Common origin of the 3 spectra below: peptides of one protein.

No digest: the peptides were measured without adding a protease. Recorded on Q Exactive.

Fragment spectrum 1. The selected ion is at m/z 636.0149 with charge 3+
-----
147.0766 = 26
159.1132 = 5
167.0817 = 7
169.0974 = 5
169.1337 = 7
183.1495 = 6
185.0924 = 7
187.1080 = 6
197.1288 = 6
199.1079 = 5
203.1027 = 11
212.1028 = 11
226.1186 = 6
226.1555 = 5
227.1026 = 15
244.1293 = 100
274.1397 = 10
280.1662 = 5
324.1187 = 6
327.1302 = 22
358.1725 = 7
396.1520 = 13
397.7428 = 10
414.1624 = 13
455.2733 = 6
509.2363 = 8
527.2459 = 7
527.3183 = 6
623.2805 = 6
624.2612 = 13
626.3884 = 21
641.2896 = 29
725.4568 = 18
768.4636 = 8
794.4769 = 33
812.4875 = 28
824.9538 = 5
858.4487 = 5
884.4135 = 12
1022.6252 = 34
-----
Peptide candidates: {"KPTVTVVSPLPNDSINPQ": 0.99}
Matched peaks:
-----
147.0766 = 26 = y1
159.1132 = 5 = VS-CO internal
167.0817 = 7 = SP-H2O internal
169.0974 = 5 = VS-H2O internal
169.1337 = 7 = unknown
183.1495 = 6 = unknown
185.0924 = 7 = SP internal
187.1080 = 6 = VS internal
197.1288 = 6 = unknown
199.1079 = 5 = PT internal
203.1027 = 11 = unknown
212.1028 = 11 = PN internal
226.1186 = 6 = y2-H2O
226.1555 = 5 = b2
227.1026 = 15 = y2-NH3
244.1293 = 100 = y2
274.1397 = 10 = unknown
280.1662 = 5 = unknown
324.1187 = 6 = unknown
327.1302 = 22 = PND internal
358.1725 = 7 = y3
396.1520 = 13 = unknown
397.7428 = 10 = b8-H2O 2+
414.1624 = 13 = PNDS internal
455.2733 = 6 = b9 2+
509.2363 = 8 = unknown
527.2459 = 7 = PNDSI internal
527.3183 = 6 = b5
623.2805 = 6 = unknown
624.2612 = 13 = unknown
626.3884 = 21 = b6
641.2896 = 29 = PNDSIN internal
725.4568 = 18 = b7
768.4636 = 8 = unknown
794.4769 = 33 = b8-H2O
812.4875 = 28 = b8
824.9538 = 5 = unknown
858.4487 = 5 = unknown
884.4135 = 12 = y8
1022.6252 = 34 = b10
-----

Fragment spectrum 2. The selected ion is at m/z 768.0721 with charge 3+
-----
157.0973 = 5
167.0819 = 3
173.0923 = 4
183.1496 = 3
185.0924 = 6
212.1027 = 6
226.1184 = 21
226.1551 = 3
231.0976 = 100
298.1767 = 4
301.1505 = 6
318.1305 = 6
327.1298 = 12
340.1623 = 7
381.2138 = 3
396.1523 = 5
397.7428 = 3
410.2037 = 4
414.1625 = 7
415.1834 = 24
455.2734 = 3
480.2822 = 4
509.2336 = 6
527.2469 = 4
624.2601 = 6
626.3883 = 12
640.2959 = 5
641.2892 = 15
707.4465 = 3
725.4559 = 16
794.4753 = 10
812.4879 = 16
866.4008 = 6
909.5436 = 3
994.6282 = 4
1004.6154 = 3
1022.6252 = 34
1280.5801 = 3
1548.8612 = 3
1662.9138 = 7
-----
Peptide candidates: {"KPTVTVVSPLPNDSINPQPSPD": 0.99}
Matched peaks:
-----
157.0973 = 5 = SP-CO internal
167.0819 = 3 = SP-H2O internal
173.0923 = 4 = unknown
183.1496 = 3 = unknown
185.0924 = 6 = SP internal
212.1027 = 6 = PN internal
226.1184 = 21 = PQ internal
226.1551 = 3 = b2
231.0976 = 100 = y2
298.1767 = 4 = PTV internal
301.1505 = 6 = unknown
318.1305 = 6 = y3
327.1298 = 12 = PND internal
340.1623 = 7 = NPQ internal
381.2138 = 3 = unknown
396.1523 = 5 = unknown
397.7428 = 3 = b8-H2O 2+
410.2037 = 4 = PQPS internal
414.1625 = 7 = PNDS internal
415.1834 = 24 = y4
455.2734 = 3 = b9 2+
480.2822 = 4 = unknown
509.2336 = 6 = unknown
527.2469 = 4 = PNDSI internal
624.2601 = 6 = unknown
626.3883 = 12 = b6
640.2959 = 5 = y6
641.2892 = 15 = PNDSIN internal
707.4465 = 3 = b7-H2O
725.4559 = 16 = b7
794.4753 = 10 = b8-H2O
812.4879 = 16 = b8
866.4008 = 6 = unknown
909.5436 = 3 = b9
994.6282 = 4 = a10
1004.6154 = 3 = b10-H2O
1022.6252 = 34 = b10
1280.5801 = 3 = y12
1548.8612 = 3 = b15
1662.9138 = 7 = b16
-----

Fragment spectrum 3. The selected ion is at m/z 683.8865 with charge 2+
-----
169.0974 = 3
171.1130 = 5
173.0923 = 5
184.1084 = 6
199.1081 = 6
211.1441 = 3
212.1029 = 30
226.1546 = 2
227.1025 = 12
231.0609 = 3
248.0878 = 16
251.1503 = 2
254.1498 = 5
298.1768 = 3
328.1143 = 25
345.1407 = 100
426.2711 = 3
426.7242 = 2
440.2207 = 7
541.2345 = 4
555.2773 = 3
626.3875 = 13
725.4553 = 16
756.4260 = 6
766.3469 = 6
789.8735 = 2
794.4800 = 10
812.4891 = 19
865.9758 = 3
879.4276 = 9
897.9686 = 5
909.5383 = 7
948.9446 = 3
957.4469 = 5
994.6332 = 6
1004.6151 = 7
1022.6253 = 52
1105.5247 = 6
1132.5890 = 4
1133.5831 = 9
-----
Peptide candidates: {"KPTVTVVSPLPND": 0.99}
Matched peaks:
-----
169.0974 = 3 = unknown
171.1130 = 5 = PT-CO internal
173.0923 = 5 = unknown
184.1084 = 6 = PN-CO internal
199.1081 = 6 = PT internal
211.1441 = 3 = PL internal
212.1029 = 30 = PN internal
226.1546 = 2 = b2
227.1025 = 12 = unknown
231.0609 = 3 = y2-NH3
248.0878 = 16 = y2
251.1503 = 2 = unknown
254.1498 = 5 = unknown
298.1768 = 3 = PTV internal
328.1143 = 25 = y3-NH3
345.1407 = 100 = y3
426.2711 = 3 = b4
426.7242 = 2 = unknown
440.2207 = 7 = unknown
541.2345 = 4 = unknown
555.2773 = 3 = y5
626.3875 = 13 = b6
725.4553 = 16 = b7
756.4260 = 6 = unknown
766.3469 = 6 = unknown
789.8735 = 2 = unknown
794.4800 = 10 = b8-H2O
812.4891 = 19 = b8
865.9758 = 3 = unknown
879.4276 = 9 = unknown
897.9686 = 5 = unknown
909.5383 = 7 = b9
948.9446 = 3 = unknown
957.4469 = 5 = unknown
994.6332 = 6 = a10
1004.6151 = 7 = b10-H2O
1022.6253 = 52 = b10
1105.5247 = 6 = unknown
1132.5890 = 4 = unknown
1133.5831 = 9 = unknown
-----

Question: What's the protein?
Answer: Protein EVI2B (Evi2b, Q8VD58, Mus musculus).

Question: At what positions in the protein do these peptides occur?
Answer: KPTVTVVSPLPND (354-366), KPTVTVVSPLPNDSINPQ (354-371), KPTVTVVSPLPNDSINPQPSPD (354-375).

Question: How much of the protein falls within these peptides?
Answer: 5% coverage, from 22 of 444 residues.